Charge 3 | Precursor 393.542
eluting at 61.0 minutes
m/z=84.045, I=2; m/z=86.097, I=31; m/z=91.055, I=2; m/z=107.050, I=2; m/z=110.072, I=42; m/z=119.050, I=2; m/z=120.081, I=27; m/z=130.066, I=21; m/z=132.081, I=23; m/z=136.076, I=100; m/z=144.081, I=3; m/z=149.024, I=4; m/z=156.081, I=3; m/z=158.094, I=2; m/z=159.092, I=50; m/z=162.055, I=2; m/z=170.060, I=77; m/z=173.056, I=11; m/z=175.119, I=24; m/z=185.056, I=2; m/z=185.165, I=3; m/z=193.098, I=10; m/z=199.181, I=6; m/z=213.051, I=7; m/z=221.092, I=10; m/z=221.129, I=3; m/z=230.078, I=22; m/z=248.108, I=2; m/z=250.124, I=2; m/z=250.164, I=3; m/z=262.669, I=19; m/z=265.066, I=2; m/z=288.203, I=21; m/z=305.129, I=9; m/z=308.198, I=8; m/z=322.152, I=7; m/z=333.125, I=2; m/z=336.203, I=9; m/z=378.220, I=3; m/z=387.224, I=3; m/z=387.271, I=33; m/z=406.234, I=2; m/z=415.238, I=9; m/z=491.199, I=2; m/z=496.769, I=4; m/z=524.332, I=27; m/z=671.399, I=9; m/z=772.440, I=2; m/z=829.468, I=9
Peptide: WYGTFHVLR
Confidence: secure, 99%
Share of listed intensity explained: 66%
Backbone bonds with an ion: 8 of 8
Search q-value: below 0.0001
Organism: Paracoccus denitrificans
Precursor neutral mass: 1177.604 Da
Peak annotations:
- y1, 175.119
- y2, 288.203
- y3, 387.271
- y4, 524.332
- y4++, 262.669
- y5, 671.399
- y5++, 336.203
- y6, 772.440
- y7, 829.468
- y7++, 415.238
- y8++, 496.769
- y1-NH3, 158.094
- y7-H2O++, 406.234
- a2, 322.152
- int(YG-CO), 193.098
- int(YG), 221.092
- Imm-L/I, 86.097
- Imm-H, 110.072
- Imm-F, 120.081
- Imm-Y, 136.076
- Imm-W, 159.092

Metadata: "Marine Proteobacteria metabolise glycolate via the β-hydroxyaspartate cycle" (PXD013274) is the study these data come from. In terms of species, the sample is from Paracoccus denitrificans PD1222. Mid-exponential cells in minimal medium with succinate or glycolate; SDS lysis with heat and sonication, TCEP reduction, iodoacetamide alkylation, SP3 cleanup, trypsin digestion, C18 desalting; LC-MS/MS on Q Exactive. Conditions of this sample: strain: PD1222; material: cells; time: mid-exponential phase; extract: SDS lysate, tryptic peptides (SP3). Digestion of the proteins employed trypsin. Mass spectrometer: Q Exactive.